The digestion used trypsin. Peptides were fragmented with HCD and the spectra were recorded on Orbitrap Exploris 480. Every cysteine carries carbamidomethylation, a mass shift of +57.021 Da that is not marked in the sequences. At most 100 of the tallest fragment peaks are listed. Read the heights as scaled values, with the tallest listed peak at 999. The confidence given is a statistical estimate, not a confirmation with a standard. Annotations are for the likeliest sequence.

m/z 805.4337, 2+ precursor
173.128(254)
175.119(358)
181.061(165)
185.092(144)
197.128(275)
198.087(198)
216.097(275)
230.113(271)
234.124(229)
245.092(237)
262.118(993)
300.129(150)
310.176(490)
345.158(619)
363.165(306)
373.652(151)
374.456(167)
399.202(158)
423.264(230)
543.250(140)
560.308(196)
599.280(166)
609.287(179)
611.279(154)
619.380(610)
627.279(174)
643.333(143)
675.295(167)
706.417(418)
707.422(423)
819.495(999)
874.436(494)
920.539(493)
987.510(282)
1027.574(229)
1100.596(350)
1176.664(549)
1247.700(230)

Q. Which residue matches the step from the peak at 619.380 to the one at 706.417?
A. Between the peaks lies a gap of 87.037, matching serine (S), for which the residue mass is 87.032.

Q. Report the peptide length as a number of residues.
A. 15 residues.

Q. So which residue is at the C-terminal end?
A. K (lysine).

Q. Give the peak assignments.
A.
- 185.092: internal SP
- 197.128: internal PV
- 198.087: internal NT-H2O
- 216.097: internal NT
- 230.113: internal QT
- 234.124: a2
- 245.092: b2-NH3
- 262.118: b2
- 310.176: y2
- 345.158: b3-H2O
- 363.165: b3
- 423.264: y3
- 619.380: y5
- 706.417: y6
- 819.495: y7
- 920.539: y8
- 1176.664: y11
- 1247.700: y12

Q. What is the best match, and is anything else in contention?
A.
#1 FNTAGAQTLSPVIYK | 99%

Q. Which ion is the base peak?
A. The ion observed at m/z 819.495 is y7. It represents the last 7 residues (LSPVIYK), charge 1+.

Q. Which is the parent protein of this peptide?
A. Extra-cytoplasmic solute receptor protein (bug, Q1LBK1), residues 99 to 113.

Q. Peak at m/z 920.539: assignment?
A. The peak at m/z 920.539 is the ion y8, which here means the last 8 residues (TLSPVIYK), charge 1+.

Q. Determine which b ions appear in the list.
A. b2 and b3.